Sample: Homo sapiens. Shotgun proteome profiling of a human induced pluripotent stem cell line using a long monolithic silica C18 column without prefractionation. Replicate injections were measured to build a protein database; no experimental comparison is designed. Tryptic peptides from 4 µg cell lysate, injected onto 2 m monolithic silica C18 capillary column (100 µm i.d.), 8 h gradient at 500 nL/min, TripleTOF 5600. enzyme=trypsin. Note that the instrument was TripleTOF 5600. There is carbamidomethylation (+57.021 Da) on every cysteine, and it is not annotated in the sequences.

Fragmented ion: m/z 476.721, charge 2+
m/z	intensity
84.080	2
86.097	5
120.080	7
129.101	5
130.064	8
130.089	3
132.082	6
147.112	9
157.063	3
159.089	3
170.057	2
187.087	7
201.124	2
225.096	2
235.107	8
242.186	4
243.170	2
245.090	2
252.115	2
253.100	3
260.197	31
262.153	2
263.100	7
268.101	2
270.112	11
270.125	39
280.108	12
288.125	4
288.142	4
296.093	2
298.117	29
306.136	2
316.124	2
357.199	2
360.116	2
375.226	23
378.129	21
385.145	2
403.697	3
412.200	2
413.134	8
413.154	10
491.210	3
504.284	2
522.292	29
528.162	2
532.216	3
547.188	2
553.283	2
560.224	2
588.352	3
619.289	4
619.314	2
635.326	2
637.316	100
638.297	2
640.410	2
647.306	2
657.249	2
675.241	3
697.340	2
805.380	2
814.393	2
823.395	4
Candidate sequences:
#1 EWDFDLK | confident
Modified residues: none
Bonds covered: 6 of 6
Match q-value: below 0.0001
Protein's organism: Homo sapiens
Observed mass: 951.427 Da
Order not shown by the fragments: none
Ion assignments: 637.32 = y5, 260.20 = y2, 522.29 = y4, 298.12 = b2-H2O, 375.23 = y3, 378.13 = internal DFD, 147.11 = y1, 235.11 = internal DF-CO, 120.08 = F immonium, 263.10 = internal DF, 129.10 = y1-H2O, 86.10 = L/I immonium, 823.40 = y6, 242.19 = y2-H2O, 159.09 = W immonium, 675.24 = b5-H2O, 403.70 = y6-NH3 2+, 491.21 = internal DFDL, 619.31 = y5-H2O, 412.20 = y6 2+, 504.28 = y4-H2O, 243.17 = y2-NH3, 84.08 = K-NH3 immonium, 805.38 = y6-H2O, 560.22 = b4-H2O, 316.12 = b2